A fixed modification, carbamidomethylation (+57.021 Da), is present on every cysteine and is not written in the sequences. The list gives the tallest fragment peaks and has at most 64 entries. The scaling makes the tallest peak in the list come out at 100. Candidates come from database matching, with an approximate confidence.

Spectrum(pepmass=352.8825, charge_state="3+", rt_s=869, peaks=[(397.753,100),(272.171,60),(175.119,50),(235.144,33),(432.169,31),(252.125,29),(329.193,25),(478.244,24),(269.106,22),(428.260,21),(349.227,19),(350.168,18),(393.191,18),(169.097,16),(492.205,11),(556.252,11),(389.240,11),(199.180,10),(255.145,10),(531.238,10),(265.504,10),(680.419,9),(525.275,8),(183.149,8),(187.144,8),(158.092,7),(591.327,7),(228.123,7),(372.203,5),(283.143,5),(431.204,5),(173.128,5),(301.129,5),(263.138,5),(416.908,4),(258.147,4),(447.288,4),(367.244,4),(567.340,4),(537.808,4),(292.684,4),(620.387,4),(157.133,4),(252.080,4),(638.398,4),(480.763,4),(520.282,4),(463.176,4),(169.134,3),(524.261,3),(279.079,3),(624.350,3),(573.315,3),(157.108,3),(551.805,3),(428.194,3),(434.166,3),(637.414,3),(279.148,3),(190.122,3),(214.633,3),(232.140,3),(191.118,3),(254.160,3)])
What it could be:
#1 YVPLRPVGR - 99%
Chemical formula: C49H81N15O11; Theoretical neutral mass: 1055.6240 Da; Matched intensity: 41%; Order not fixed by the main ion series: P6-V7
Annotated peaks: 157.11 = y1-H2O | 158.09 = y1-NH3 | 175.12 = y1 | 214.63 = y4++ | 232.14 = y2 | 235.14 = a2 | 263.14 = b2 | 265.50 = y7+++ | 292.68 = y5++ | 349.23 = y6++ | 367.24 = internal-PLR | 389.24 = y7-NH3++ | 397.75 = y7++ | 428.26 = y4 | 447.29 = y8++ | 567.34 = y5-NH3 | 620.39 = internal-PLRPVG | 680.42 = y6-NH3

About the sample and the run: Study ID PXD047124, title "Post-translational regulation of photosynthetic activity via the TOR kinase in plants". Sample source (organism): Nicotiana benthamiana. Experimental condition: material: leaf; treatment: vehicle (DMSO). The peptides come from proteins digested with trypsin. Spectra were acquired by HCD fragmentation; the instrument was Q Exactive.